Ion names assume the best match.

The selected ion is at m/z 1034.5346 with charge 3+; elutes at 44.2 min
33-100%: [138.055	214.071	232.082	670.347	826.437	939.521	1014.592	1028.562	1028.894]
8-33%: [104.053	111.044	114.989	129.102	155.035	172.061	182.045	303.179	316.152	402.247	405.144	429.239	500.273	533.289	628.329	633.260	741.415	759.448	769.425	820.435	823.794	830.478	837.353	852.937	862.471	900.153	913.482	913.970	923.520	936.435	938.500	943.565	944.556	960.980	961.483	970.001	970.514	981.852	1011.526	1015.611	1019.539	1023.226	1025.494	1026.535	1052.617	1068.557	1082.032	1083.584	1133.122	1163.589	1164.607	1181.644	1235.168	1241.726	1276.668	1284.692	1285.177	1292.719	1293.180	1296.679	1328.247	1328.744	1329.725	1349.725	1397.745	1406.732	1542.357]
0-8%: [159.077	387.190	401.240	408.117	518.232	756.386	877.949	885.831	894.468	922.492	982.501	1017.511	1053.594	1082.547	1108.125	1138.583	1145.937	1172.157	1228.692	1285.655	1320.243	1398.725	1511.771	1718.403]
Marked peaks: 826.44 is y8 | 939.52 is y9 | 670.35 is y6 | 1235.17 is y23²⁺ | 1083.58 is y20²⁺ | 1181.64 is y11 | 1133.12 is y21²⁺ | 405.14 is b4 | 1052.62 is y10 | 961.48 is y18-NH3²⁺ | 970.00 is y18²⁺ | 769.43 is y7 | 820.44 is y15²⁺ | 913.48 is y17²⁺ | 1163.59 is b11 | 303.18 is y3 | 1276.67 is b12 | 533.29 is y5 | 1019.54 is y19²⁺ | 852.94 is b16²⁺ | 960.98 is b18²⁺ | 1025.49 is b19²⁺ | 104.05 is immonium M | 1296.68 is y12 | 1082.03 is b20²⁺ | 1164.61 is y11-NH3 | 633.26 is b6 | 1406.73 is y26²⁺ | 402.25 is y4 | 1397.75 is y13 | 837.35 is b8 | 1285.18 is b24²⁺ | 1511.77 is y14 | 877.95 is y16²⁺ | 518.23 is b5 | 1138.58 is b21²⁺ | 756.39 is y14²⁺ | 159.08 is b2 | 922.49 is y9-NH3 | 894.47 is b17-H2O²⁺
Best hit: ASMDLDGFVKVLADKNTDEILGVHMVGAR
Confidence: near certain, 99%
Modified residues: none; Molecular formula: C134H221N37O43S2; Backbone bonds with an ion: 24 of 28; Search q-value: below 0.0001; Neutral mass: 3100.582 Da

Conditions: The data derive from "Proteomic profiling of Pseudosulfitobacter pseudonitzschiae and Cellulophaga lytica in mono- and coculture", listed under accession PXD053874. Species in the dataset: Cellulophaga lytica and Pseudosulfitobacter pseudonitzschiae. Recorded for this sample: material: cells from agar colonies; medium: RMAR agar (1.2% agar). Digest: trypsin. For these measurements the instrument was Orbitrap Exploris 480 and fragmentation was done by HCD.